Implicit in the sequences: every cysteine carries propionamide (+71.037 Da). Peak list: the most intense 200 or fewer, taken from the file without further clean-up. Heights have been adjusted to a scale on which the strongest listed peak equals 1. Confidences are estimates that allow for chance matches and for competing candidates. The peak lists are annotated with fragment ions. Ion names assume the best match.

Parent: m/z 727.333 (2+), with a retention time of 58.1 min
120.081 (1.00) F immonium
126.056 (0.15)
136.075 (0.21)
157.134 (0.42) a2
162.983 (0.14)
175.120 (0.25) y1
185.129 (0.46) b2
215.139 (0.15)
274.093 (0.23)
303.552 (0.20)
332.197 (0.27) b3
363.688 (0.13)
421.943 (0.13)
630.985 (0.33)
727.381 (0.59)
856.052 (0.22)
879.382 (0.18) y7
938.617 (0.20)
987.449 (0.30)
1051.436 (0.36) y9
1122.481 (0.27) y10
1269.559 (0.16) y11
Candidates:
- ALFAGDLEEM(+15.99)EGR - 90%
Chemical formula: C61H96N16O23S
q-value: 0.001
From protein: Zinc phosphodiesterase ELAC protein 2 (ELAC2, E1BDK7)
Protein's organism: Bos taurus
Residues whose order the peaks leave open: A1-L2, G5-D6, L7-G12

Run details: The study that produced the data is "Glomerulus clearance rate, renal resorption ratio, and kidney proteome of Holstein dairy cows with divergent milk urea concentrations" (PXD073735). Sample source (organism): Bos taurus. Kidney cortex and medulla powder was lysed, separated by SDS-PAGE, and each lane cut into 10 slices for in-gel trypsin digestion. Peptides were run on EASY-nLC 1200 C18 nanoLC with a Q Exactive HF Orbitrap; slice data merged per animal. Sample conditions: strain: German Holstein; material: kidney cortex and medulla; medium: total mixed ration, 15% crude protein. Peptides were produced with trypsin as the protease. The peptides were measured on Q Exactive HF.